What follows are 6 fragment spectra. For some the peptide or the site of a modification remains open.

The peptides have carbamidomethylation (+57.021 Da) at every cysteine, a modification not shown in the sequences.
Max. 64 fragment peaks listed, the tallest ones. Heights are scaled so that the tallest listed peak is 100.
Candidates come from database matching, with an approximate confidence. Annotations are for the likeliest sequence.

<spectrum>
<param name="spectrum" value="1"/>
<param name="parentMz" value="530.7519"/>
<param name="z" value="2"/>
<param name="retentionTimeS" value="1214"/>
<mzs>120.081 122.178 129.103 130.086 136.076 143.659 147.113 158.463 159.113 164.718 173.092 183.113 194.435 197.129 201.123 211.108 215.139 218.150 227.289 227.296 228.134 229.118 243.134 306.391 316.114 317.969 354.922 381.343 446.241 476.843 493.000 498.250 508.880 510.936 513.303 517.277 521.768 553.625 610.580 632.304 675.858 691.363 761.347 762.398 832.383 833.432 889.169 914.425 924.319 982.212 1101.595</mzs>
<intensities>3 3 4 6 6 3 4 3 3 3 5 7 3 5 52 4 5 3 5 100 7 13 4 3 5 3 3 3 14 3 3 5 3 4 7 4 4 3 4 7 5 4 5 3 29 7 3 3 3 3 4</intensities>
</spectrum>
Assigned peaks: 129.103: y1-H2O | 130.086: y1-NH3 | 147.113: y1 | 201.123: a2 | 211.108: b2-H2O | 229.118: b2 | 316.114: AED internal | 446.241: y3 | 517.277: y4 | 632.304: y5 | 761.347: y6 | 832.383: y7
Likeliest peptide: DLAEDAPW[+15.9949]K (possible); or DLAEDAP[+15.9949]WK (unlikely)
Localization is not certain.

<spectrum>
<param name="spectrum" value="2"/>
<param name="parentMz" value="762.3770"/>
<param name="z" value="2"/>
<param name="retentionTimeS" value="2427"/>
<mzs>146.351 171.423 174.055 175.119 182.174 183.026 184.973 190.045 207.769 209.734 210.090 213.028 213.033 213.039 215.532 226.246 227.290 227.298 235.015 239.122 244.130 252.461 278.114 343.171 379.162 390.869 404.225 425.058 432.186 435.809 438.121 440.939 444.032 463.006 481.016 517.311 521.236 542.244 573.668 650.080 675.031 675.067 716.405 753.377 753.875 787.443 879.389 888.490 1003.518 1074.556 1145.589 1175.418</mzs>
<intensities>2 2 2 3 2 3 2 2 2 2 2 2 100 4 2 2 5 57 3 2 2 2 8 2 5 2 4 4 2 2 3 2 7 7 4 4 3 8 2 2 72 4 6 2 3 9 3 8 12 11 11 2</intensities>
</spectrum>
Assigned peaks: 175.119: y1 | 244.130: TAA internal | 278.114: b2 | 379.162: b3 | 404.225: y3 | 432.186: b4-H2O | 517.311: y4 | 521.236: b5 | 716.405: y6 | 753.377: precursor-H2O++ | 753.875: precursor-H2O++ isotope | 787.443: y7 | 879.389: b9 | 888.490: y8 | 1003.518: y9 | 1074.556: y10 | 1145.589: y11
Likeliest peptide: SW[+3.9949]TAADTAAQITQR (probable)

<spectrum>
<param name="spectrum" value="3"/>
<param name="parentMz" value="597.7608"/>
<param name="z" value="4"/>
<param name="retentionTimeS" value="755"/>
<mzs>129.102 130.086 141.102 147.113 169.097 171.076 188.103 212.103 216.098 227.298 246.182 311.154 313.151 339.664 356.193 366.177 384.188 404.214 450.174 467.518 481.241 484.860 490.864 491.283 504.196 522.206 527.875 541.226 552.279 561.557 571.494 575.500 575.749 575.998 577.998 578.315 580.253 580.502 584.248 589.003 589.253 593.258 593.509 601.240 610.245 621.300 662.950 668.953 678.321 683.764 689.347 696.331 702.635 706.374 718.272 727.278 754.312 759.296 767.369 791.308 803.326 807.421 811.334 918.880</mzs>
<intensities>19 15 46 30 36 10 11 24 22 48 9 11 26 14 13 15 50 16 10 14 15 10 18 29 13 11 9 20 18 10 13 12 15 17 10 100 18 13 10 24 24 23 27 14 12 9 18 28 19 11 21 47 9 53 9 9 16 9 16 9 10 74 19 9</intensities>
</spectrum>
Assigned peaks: 129.102: y1-H2O | 130.086: y1-NH3 | 141.102: a2 | 147.113: y1 | 169.097: b2 | 188.103: NT-CO internal | 212.103: PN internal | 216.098: NT internal | 246.182: y2 | 313.151: PNT internal | 356.193: a4 | 366.177: b4-H2O | 384.188: b4 | 404.214: y8++ | 481.241: b5 | 491.283: y5 | 552.279: b6 | 578.315: y6 | 593.258: precursor-H2O++++ | 593.509: precursor-NH3++++ | 621.300: b7-H2O | 678.321: b8-H2O | 689.347: y7-NH3 | 696.331: b8 | 706.374: y7 | 754.312: y15++ | 767.369: b9 | 807.421: y8 | 811.334: y16++ | 918.880: y19++
Likeliest peptide: APNTPASGANGDGSMSQTQSGSTVK, carrying a potassium ion in place of a proton (+37.956 Da) at an undetermined site (probable)

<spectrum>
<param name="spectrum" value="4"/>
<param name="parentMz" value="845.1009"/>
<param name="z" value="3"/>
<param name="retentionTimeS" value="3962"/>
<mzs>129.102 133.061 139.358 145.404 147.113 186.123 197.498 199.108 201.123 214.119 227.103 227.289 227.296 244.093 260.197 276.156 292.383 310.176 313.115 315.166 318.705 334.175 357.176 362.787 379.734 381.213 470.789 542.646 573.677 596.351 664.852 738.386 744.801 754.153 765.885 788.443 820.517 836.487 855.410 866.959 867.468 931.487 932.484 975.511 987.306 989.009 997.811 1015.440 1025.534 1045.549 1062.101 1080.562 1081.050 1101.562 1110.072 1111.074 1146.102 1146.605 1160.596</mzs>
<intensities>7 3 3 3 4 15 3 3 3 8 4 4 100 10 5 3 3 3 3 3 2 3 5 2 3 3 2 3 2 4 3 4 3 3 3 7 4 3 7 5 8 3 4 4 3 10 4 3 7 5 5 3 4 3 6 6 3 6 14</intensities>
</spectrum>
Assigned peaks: 129.102: y1-H2O | 147.113: y1 | 186.123: a2 | 214.119: b2 | 310.176: y2 | 315.166: b3 | 334.175: VAY internal | 381.213: y3 | 866.959: y15++ | 867.468: y15++ isotope | 931.487: y16++ | 989.009: y17++ | 1045.549: y18++ | 1101.562: y19-NH3++ | 1110.072: y19++ | 1160.596: y20++
Likeliest peptide: NVTELN[+0.9840]EPLSNEERNLLSVAYK (likely)

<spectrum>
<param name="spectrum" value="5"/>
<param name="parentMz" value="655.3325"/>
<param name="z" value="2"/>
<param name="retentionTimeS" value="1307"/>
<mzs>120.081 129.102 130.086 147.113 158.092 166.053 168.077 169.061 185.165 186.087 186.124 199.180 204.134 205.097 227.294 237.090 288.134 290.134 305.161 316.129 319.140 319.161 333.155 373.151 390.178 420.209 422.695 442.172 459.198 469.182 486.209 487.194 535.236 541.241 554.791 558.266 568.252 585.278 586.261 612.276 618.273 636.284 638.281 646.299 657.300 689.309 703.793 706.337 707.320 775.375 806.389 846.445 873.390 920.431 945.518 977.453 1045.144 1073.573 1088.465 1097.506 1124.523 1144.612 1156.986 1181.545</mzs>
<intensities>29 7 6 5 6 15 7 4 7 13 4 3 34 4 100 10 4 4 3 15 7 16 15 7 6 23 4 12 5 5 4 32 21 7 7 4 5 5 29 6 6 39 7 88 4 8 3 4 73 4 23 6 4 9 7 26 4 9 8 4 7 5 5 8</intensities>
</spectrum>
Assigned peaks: 166.053: y1 | 185.165: a2 | 237.090: y2 | 806.389: y7 | 846.445: b7 | 945.518: b8 | 1073.573: b9 | 1097.506: y9 | 1144.612: b10
Likeliest peptide: LVQYRGEVQAM[+15.9949] (likely)

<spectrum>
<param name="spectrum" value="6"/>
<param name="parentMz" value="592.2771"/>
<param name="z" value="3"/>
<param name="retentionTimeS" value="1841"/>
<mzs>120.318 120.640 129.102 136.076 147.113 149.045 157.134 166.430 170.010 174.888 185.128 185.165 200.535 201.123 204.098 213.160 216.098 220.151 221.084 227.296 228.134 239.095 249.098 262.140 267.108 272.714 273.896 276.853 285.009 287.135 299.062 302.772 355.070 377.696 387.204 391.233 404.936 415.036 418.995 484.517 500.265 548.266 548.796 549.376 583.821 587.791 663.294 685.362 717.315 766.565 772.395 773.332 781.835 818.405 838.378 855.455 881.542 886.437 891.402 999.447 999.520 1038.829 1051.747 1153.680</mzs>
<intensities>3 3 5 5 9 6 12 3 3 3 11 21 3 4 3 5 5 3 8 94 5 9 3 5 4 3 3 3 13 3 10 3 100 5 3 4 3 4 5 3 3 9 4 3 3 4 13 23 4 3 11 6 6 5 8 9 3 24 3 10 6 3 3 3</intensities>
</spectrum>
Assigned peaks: 129.102: y1-H2O | 147.113: y1 | 185.165: a2 | 213.160: b2 | 262.140: y2 | 548.266: y5 | 663.294: y6 | 717.315: y12++ | 781.835: y13++ | 838.378: y14++ | 891.402: y8 | 999.447: b8
Likeliest peptide: VIEH[+15.9949]IM[+15.9949]EDLDTNADK (likely)

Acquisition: Source organism: Homo sapiens. Digestion protease: trypsin. Spectra were acquired by HCD fragmentation; the instrument was Orbitrap Exploris 480.